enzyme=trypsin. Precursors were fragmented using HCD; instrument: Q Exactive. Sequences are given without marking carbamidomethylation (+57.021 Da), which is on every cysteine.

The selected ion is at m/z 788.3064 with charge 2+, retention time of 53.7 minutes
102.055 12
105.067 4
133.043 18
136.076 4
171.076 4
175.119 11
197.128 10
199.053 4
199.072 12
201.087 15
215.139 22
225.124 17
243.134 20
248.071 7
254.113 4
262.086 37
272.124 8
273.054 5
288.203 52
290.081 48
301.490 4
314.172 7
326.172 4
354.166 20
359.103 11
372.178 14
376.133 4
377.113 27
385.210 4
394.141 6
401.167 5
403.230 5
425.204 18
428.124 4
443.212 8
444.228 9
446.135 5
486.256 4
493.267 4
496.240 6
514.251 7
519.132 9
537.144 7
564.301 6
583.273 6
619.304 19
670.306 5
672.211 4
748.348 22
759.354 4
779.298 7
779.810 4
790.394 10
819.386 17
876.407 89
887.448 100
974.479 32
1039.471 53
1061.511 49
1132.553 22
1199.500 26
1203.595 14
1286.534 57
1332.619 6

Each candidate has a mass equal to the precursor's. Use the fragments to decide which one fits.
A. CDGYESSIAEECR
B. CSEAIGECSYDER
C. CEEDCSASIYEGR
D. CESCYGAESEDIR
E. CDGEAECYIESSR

Candidate D. Match counts for b and y ions: 1 for A, 4 for B, 3 for C, 13 for D and 1 for E.

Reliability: 99%
Fragment annotation: 102.055 -> imm(E), 133.043 -> a1, 136.076 -> imm(Y), 175.119 -> y1, 201.087 -> internal AE, 248.071 -> internal SC, 262.086 -> a2, 288.203 -> y2, 290.081 -> b2, 359.103 -> b3-H2O, 377.113 -> b3, 403.230 -> y3, 519.132 -> b4-H2O, 537.144 -> b4, 619.304 -> y5, 748.348 -> y6, 779.298 -> precursor-H2O++, 819.386 -> y7, 876.407 -> y8, 1039.471 -> y9, 1199.500 -> y10, 1286.534 -> y11